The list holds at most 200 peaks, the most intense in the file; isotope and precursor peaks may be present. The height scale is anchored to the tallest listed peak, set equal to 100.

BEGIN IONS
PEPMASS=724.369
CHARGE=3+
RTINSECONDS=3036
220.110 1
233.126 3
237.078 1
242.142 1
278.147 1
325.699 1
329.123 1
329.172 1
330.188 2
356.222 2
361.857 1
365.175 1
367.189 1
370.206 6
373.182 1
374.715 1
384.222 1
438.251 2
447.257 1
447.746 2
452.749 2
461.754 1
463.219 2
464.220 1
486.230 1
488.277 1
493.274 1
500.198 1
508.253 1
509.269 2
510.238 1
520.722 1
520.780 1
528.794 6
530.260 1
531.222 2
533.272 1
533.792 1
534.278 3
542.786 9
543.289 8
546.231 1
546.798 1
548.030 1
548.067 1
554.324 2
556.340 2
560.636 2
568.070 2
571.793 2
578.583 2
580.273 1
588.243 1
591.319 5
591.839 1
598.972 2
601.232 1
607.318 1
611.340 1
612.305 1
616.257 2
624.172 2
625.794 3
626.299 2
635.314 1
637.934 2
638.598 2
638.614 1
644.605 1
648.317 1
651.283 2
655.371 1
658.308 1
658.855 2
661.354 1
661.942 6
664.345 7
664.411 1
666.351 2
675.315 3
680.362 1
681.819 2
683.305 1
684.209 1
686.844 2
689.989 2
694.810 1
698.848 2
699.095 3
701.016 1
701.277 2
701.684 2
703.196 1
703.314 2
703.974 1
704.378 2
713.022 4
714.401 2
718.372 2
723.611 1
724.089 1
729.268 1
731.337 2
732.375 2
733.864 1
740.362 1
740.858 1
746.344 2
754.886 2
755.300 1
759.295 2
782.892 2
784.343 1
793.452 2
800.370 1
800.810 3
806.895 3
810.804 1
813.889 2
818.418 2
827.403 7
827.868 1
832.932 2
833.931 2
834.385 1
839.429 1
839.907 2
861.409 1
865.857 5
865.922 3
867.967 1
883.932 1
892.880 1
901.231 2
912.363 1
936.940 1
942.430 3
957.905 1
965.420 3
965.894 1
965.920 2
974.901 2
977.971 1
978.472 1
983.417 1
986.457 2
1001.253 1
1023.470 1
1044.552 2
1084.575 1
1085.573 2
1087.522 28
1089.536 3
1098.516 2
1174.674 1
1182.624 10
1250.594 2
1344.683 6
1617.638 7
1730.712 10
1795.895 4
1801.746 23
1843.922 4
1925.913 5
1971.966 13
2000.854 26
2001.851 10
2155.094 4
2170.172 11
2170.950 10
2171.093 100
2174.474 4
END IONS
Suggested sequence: AKEILHTQYPYYGVMMVK - 99%
Modifications: none
Formula: C101H155N23O26S2
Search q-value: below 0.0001
Measured neutral mass: 2170.085 Da
Order not shown by the fragments: A1-K2, E3-H6, V17-K18
Assignments: 452.749 is b_8-17^2 | 493.274 is EILH internal | 508.253 is y_4 | 533.792 is b_9-18^2 | 534.278 is b_9-17^2 | 542.786 is b_9^2 | 543.289 is b_9^2 iso1 | 580.273 is PYYGV internal | 591.319 is b_10^2 | 607.318 is y_5 | 625.794 is y_10^2 | 626.299 is y_10^2 iso1 | 664.345 is y_6 | 718.372 is prec-18^3 | 731.337 is y_12-18^2 | 740.362 is y_12^2 | 740.858 is y_12^2 iso1 | 782.892 is b_13^2 | 793.452 is b_7 | 800.370 is y_13-17^2 | 827.403 is y_7 | 977.971 is y_16-17^2 | 978.472 is y_16-17^2 iso1 | 1084.575 is b_9 | 1085.573 is b_9 iso1 | 1087.522 is y_9 | 1250.594 is y_10 | 1344.683 is b_11 | 1925.913 is b_16 | 1971.966 is y_16 | 2171.093 is prec

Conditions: Proteins were proteolysed with trypsin.